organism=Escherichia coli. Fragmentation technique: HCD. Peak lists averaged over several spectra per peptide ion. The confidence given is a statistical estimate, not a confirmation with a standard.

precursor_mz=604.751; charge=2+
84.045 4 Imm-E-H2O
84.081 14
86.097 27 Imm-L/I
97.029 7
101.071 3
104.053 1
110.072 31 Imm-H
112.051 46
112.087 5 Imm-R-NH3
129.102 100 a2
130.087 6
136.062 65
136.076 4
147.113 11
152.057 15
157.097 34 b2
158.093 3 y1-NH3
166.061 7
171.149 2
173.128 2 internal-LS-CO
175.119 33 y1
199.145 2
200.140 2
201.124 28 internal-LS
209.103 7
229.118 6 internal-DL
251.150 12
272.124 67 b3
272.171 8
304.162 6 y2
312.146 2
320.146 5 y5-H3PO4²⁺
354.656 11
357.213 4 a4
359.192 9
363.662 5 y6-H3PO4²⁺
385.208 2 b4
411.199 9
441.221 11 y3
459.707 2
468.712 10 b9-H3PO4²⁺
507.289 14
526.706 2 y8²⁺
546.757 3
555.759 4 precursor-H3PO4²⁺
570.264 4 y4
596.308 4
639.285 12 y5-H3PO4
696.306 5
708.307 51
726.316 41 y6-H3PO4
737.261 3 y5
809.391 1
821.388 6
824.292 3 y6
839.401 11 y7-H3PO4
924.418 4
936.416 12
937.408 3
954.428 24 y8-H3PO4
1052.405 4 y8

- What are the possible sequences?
  GVDLSS(ph)EHER
Reliability: 99%